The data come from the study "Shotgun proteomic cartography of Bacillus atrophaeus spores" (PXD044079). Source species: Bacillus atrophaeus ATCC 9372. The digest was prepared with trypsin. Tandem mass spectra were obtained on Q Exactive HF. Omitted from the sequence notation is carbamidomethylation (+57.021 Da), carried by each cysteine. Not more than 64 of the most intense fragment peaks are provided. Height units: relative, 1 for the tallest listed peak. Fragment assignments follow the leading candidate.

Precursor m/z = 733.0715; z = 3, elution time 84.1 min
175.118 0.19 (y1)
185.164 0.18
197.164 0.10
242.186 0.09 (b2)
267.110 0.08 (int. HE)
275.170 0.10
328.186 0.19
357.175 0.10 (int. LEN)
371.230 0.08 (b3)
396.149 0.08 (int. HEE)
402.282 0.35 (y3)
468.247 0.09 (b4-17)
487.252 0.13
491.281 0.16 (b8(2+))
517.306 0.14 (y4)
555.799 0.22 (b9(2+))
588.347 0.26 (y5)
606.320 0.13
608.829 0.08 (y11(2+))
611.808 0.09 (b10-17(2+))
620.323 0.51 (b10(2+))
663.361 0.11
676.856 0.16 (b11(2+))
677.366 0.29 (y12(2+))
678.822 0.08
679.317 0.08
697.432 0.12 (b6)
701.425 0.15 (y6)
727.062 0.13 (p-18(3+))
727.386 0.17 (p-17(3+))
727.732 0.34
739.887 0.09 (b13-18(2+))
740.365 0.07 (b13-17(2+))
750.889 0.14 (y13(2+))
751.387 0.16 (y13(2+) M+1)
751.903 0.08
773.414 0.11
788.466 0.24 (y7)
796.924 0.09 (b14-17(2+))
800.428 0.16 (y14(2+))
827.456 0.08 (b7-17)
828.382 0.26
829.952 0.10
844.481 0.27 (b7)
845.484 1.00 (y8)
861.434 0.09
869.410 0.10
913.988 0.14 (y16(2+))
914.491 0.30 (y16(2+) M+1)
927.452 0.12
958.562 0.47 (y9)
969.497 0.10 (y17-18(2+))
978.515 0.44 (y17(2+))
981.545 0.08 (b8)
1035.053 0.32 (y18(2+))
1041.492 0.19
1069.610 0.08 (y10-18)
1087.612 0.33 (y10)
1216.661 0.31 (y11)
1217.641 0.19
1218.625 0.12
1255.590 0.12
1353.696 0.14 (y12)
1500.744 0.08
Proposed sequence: KLENIVFHEELGSLADKVR, confident
Modifications: none
Formula: C98H161N27O30
Precursor mass error: +1.1 ppm
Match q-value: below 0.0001
Source protein: Glycine--tRNA ligase beta subunit (glyS, A0ABM5LYU8)
Species: Bacillus atrophaeus
Order taken from the database: N4-I5, K17-V18